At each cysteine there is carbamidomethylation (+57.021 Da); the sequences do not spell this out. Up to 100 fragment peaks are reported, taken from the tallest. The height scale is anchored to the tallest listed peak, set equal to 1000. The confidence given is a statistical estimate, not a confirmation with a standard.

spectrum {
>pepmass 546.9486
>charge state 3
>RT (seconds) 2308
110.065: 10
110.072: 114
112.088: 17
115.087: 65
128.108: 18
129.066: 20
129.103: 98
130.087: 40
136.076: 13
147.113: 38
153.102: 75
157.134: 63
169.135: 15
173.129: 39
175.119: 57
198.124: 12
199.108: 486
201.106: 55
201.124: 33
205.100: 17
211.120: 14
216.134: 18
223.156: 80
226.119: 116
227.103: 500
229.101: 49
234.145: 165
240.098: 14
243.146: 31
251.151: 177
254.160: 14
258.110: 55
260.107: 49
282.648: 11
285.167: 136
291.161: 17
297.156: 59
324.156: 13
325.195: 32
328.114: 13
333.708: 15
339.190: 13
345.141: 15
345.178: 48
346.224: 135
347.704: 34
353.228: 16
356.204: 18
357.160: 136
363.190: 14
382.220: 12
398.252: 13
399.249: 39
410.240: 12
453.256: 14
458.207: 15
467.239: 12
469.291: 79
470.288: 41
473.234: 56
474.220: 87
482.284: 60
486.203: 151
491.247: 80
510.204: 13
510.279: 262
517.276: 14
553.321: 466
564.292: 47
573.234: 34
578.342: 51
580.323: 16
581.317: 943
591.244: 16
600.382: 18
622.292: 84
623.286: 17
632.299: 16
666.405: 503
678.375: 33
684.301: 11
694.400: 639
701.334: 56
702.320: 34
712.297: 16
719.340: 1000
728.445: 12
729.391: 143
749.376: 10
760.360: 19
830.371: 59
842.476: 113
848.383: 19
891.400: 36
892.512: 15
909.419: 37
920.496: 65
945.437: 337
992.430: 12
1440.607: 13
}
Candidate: GARPQALPEPMQESK
ID confidence: secure
Other candidates: nothing close
Mods: none | Elemental formula: C69H115N21O23S | Theoretical neutral mass: 1637.8195 Da | Cleavages seen: 13 of 14 | Source protein: Chromogranin-A (CHGA, P10645) | Protein positions: 148-162 | Protein's organism: Homo sapiens | Residues whose order the peaks leave open: G1-A2
Assigned peaks: 719.340 y_6, 581.317 b_6, 694.400 b_7, 666.405 a_7, 227.103 int PE, 199.108 int PE-28, 553.321 a_6, 945.437 y_8, 510.279 b_5, 234.145 y_2, 486.203 int EPMQ, 285.167 b_3, 357.160 int PMQ, 226.119 int PQ, 129.103 y_1-18, 474.220 y_4-17, 622.292 y_5, 491.247 y_4, 920.496 b_9, 482.284 a_5, 830.371 y_7-18, 297.156 int PQA, 701.334 y_6-18, 473.234 y_4-18, 258.110 int QE, 201.106 int PM-28, 260.107 int MQ, 229.101 int PM, 345.178 y_3-18, 564.292 b_6-17, 130.087 y_1-17, 147.113 y_1, 702.320 y_6-17, 347.704 b_7^2, 573.234 int PMQES, 129.066 b_2, 848.383 y_7, 216.134 y_2-18, 291.161 b_6^2, 112.088 imm(R-17), 712.297 int PEPMQE, 345.141 int QES, 240.098 int QE-18, 254.160 int RP, 453.256 int ARPQ, 363.190 y_3, 339.190 b_7-17^2, 324.156 int PEP, 382.220 b_4, 410.240 int PQAL, 198.124 int PQ-28, 282.648 b_6-17^2

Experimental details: Sample organism: Homo sapiens. Fragmentation by HCD.